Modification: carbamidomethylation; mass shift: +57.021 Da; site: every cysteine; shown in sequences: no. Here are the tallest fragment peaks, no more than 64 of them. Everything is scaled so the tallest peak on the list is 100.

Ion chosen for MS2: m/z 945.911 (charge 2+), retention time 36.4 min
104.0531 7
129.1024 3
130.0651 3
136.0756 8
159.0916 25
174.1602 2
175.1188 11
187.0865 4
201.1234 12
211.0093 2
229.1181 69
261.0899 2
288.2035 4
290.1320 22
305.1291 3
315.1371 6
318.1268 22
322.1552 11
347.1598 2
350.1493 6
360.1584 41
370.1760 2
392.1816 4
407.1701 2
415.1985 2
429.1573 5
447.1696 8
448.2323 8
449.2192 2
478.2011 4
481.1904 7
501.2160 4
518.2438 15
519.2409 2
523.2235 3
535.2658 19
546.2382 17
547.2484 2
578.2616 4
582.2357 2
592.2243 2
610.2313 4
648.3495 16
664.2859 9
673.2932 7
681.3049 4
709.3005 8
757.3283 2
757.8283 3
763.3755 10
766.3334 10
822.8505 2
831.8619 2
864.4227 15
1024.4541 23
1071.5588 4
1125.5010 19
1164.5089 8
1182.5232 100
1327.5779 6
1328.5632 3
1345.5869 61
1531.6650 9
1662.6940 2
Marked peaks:
| m/z | ion |
|---|---|
| 175.1188 | y1 +R |
| 288.2035 | y2 +I |
| 448.2323 | y3 +C |
| 535.2658 | y4 +S |
| 648.3495 | y5 +L |
| 763.3755 | y6 +D |
| 864.4227 | y7 +T |
| 1024.4541 | y8 +C |
| 1125.5010 | y9 +T |
| 1182.5232 | y10 +G |
| 1345.5869 | y11 +Y |
| 673.2932 | y11^2 |
| 1531.6650 | y12 +W |
| 1662.6940 | y13 +M |
| 831.8619 | y13^2 |
| 229.1181 | b2 +VE |
| 360.1584 | b3 +M |
| 546.2382 | b4 +W |
| 709.3005 | b5 +Y |
| 518.2438 | y4-NH3 |
| 1164.5089 | y10-H2O |
| 1327.5779 | y11-H2O |
| 1328.5632 | y11-NH3 |
| 664.2859 | y11-H2O^2 |
| 757.3283 | y12-H2O^2 |
| 757.8283 | y12-NH3^2 |
| 822.8505 | y13-H2O^2 |
| 201.1234 | a2 |
| 681.3049 | a5 |
| 261.0899 | internal EM |
| 290.1320 | internal MW-CO |
| 318.1268 | internal MW |
| 322.1552 | internal WY-CO |
| 350.1493 | internal WY |
| 407.1701 | internal WYG |
| 429.1573 | internal EMW-H2O |
| 447.1696 | internal EMW |
| 481.1904 | internal MWY |
| 610.2313 | internal EMWY |
| 104.0531 | immonium M |
| 136.0756 | immonium Y |
| 159.0916 | immonium W |
Candidate: VEMWYGTCTDLSCIR
Assignment confidence: 99%
PTMs: only the fixed ones
Chemical formula: C80H123N21O26S3
Theoretical neutral mass: 1889.8110 Da
Protein match: 60S ribosomal protein L9, putative (BN1205_032480, B9PT01)
Position in protein: 56-70
Protein's organism: Toxoplasma gondii
Precursor neutral mass: 1889.807 Da

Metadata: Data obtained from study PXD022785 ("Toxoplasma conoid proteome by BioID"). Derived from Toxoplasma gondii RH. About 2 billion tachyzoites given 150 µM biotin for 24 h, lysed in RIPA, streptavidin magnetic bead enrichment, on-bead trypsin digestion, C18 desalting; nano-UPLC C18 30-min gradient, Q Exactive DDA top-20 HCD, positive mode. Recorded for this sample: strain: RH Δku80 TATi; material: tachyzoites; treatment: biotin; dose: 150 µM; time: 24 h; medium: ED1 medium in human foreskin fibroblasts; extract: streptavidin pulldown. The proteins were cleaved with trypsin. The data come from Q Exactive.